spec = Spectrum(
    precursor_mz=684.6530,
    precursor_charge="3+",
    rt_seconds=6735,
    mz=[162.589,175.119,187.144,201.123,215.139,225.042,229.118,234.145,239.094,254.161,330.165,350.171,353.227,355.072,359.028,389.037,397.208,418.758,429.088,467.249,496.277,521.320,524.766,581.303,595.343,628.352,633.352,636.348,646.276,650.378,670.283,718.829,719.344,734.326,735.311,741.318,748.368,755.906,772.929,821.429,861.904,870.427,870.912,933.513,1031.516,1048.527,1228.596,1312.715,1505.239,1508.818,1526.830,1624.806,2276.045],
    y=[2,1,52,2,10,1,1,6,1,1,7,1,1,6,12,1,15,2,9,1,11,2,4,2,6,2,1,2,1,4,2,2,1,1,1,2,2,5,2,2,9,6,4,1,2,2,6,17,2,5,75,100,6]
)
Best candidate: TLDPRVS[Phospho]VDS[Phospho]NLVVYSK
Chance of being right: 0.90
Chemical formula: C83H140N22O34P2
What each peak is: {"y2": 234.15, "y3": 397.21, "y4": 496.28, "y5": 595.34, "y12^2+": 735.31, "y14^2+": 861.90, "b2": 215.14, "b3": 330.17, "y14-H3PO4": 1624.81, "y15-H3PO4^2+": 870.43, "a2": 187.14, "internal LD-CO": 201.12, "internal LD": 229.12, "internal PR": 254.16, "internal VYS": 350.17, "internal PRV": 353.23, "internal PRVS[Phospho]VD": 734.33}

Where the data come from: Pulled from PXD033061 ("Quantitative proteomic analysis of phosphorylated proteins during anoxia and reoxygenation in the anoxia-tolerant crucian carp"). The sample originates from Carassius carassius. Experimental condition: material: brain; extract: phosphopeptides (TiO2 enrichment). Proteins were subjected to digestion with trypsin. The data come from Q Exactive.